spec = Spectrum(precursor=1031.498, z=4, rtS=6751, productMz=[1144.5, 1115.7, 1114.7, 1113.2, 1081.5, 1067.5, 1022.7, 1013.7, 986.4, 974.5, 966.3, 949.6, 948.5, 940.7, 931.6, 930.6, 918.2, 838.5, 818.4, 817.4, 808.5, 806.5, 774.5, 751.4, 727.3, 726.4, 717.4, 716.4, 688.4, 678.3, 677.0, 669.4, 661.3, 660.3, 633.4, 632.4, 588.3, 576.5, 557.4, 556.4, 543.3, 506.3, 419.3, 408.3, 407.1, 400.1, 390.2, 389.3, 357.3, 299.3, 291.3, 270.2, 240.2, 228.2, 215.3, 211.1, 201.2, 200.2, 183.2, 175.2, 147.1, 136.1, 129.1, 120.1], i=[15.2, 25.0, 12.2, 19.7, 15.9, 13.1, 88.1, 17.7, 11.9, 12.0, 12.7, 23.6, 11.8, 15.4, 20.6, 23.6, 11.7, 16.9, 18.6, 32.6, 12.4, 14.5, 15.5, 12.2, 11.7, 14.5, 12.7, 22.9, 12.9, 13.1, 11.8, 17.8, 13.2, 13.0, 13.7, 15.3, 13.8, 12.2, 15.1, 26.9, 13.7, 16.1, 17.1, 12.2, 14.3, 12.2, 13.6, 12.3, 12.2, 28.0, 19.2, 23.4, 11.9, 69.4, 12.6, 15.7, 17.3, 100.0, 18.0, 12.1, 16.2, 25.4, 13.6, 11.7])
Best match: DLATDYLDM[Oxidation]LLIHRPDPLM[Oxidation]DADDVAEAFQHLHQSGK
Match confidence: probable
Modified residues: oxidation on M9 and oxidation on M19
Chemical formula: C179H276N48O60S2
Calculated mass: 4121.9463 Da
Share of listed intensity explained: 24%
Bond coverage: 11 of 35
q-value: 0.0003
Measured neutral mass: 4121.963 Da
Peak labels: 556.4: y5 | 136.1: imm Y | 1113.2: y20^2 | 291.3: y3 | 669.4: y6 | 419.3: y4 | 147.1: y1 | 1081.5: y9 | 211.1: b2-18 | 774.5: b7-18 | 726.4: y13^2 | 806.5: y7 | 129.1: y1-18 | 661.3: b6-18 | 986.4: y26^3 | 948.5: b25^3 or y25^3 | 677.0: y12^2 | 120.1: imm F

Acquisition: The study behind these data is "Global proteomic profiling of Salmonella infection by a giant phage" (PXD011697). Taxonomy: Salmonella phage SPN3US. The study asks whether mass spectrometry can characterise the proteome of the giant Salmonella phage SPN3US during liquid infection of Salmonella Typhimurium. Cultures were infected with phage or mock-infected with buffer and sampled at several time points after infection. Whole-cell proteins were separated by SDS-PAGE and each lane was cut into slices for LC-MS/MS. Sample details: material: cells; medium: M9CA medium with glucose. For digestion, trypsin was used. Note that the instrument was Orbitrap Fusion Lumos. Low-resolution MS/MS; allow 0.5 m/z on fragment masses.